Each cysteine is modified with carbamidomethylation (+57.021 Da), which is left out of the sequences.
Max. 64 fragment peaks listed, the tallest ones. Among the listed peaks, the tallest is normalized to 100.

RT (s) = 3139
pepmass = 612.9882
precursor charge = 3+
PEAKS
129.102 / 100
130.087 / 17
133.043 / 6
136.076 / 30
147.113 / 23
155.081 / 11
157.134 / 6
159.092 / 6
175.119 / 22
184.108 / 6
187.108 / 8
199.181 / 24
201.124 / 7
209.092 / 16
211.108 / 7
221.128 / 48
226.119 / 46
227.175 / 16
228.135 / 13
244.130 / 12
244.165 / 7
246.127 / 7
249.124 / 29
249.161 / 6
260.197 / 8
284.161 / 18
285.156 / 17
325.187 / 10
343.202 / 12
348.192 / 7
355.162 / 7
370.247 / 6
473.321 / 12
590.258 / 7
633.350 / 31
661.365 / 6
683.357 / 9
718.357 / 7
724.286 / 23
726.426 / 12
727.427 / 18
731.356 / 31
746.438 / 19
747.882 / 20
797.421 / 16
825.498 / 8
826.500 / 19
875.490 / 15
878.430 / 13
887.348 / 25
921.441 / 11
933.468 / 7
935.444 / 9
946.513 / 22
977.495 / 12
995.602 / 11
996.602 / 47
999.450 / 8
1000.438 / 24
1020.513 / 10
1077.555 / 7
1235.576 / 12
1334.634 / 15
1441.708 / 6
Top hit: DKVEYLRPFDEANIK
Confidence in the match: probable
PTMs: none
Matched intensity: 32%
Backbone bonds with an ion: 6 of 14
Protein: proteasome endopeptidase complex (DPMN_149697, A0A9D4J2N7)
Position in protein: 172-186
Taxon: Dreissena polymorpha
Neutral mass: 1835.943 Da
Residues the ladder does not order: D1-K2, Y5-R7, P8-N13
Peak assignments: [(129.102, "y1-H2O"), (130.087, "y1-NH3"), (136.076, "Imm-Y"), (147.113, "y1"), (226.119, "b2-H2O"), (244.130, "b2"), (260.197, "y2"), (325.187, "b3-H2O"), (343.202, "b3"), (683.357, "y11^2"), (731.356, "b6-NH3"), (747.882, "y12^2"), (797.421, "y13^2"), (933.468, "y8")]

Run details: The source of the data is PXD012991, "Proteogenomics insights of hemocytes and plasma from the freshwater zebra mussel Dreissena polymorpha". Material from Dreissena polymorpha was analysed. The proteins had been digested by trypsin. These spectra were measured on Q Exactive.